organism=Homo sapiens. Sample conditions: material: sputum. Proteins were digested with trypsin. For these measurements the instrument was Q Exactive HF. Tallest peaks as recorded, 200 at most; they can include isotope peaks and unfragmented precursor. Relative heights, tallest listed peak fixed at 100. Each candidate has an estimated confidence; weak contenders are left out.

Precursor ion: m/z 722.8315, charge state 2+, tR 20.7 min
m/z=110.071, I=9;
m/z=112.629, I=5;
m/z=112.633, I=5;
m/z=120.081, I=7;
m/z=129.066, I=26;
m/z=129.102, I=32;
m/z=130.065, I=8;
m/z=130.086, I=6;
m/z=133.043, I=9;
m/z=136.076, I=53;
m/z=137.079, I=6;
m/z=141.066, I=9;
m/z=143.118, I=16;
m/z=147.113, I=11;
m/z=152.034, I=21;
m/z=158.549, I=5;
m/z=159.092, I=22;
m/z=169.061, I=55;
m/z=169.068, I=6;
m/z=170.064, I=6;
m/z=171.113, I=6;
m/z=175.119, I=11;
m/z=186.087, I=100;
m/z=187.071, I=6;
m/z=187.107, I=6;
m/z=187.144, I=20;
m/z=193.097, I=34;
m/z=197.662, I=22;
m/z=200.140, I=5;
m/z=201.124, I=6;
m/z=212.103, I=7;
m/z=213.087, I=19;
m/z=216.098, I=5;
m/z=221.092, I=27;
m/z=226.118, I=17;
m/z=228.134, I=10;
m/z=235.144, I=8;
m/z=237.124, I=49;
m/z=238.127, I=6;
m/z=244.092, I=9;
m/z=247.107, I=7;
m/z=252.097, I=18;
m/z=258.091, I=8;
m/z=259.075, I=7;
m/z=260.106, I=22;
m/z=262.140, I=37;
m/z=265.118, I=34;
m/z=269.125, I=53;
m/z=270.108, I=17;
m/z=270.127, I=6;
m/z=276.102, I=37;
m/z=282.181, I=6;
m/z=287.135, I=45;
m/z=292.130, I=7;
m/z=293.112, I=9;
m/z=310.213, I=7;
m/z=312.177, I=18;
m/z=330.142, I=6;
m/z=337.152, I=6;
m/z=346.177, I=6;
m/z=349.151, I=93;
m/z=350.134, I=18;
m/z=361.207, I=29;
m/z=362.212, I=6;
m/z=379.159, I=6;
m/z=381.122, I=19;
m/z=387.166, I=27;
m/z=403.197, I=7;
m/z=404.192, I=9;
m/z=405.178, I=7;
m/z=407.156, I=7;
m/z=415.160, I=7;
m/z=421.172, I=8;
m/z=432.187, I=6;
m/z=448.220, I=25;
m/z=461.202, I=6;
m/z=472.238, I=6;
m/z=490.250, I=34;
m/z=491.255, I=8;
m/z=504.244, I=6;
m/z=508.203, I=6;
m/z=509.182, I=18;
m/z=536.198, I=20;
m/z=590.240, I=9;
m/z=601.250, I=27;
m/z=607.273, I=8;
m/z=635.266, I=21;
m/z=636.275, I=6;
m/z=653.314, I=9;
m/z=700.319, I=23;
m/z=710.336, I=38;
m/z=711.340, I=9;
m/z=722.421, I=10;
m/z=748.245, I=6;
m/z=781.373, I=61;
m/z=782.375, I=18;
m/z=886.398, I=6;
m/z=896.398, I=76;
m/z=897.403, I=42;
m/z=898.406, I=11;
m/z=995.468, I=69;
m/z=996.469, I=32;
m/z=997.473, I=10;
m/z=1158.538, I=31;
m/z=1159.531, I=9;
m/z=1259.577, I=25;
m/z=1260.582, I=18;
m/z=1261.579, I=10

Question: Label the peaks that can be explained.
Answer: y1 at 147.113 | y2 at 262.140 | y3 at 361.207 | y4 at 490.250 | y5 at 653.314 | y6 at 710.336 | y7 at 781.373 | y8 at 896.398 | y9 at 995.468 | y10 at 1158.538 | y11 at 1259.577 | b2 at 186.087 | b3 at 287.135 | y1-H2O at 129.102 | y1-NH3 at 130.086 | y4-H2O at 472.238 | b2-NH3 at 169.061 | b3-H2O at 269.125 | b3-NH3 at 270.108 | b4-H2O at 432.187 | int AG at 129.066 | int DA at 187.071 | int GY-CO at 193.097 | int GY at 221.092 | int TY-CO at 237.124 | int DAG at 244.092 | int TY-H2O at 247.107 | int TY at 265.118 | int AGY at 292.130 | int YE at 293.112 | int GYE at 350.134 | int DAGY at 407.156 | int AGYE at 421.172 | immonium Y at 136.076 | immonium Y M+1 at 137.079 | b2-NH3 M+1 at 170.064 | int TY-CO M+1 at 238.127 | b3-H2O M+1 at 270.127 | y3 M+1 at 362.212 | y4 M+1 at 491.255 | y6 M+1 at 711.340 | y7 M+1 at 782.375 | y8 M+1 at 897.403 | y8 M+2 at 898.406 | y9 M+1 at 996.469 | y9 M+2 at 997.473 | y10 M+1 at 1159.531 | y11 M+1 at 1260.582 | y11 M+2 at 1261.579

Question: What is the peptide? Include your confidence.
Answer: GQTYVDAGYEVDK
Assignment confidence: firm, 99%

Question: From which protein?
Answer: Chitotriosidase-1 (CHIT1, Q13231), residues 187 to 199.

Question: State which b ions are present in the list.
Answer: b2 and b3.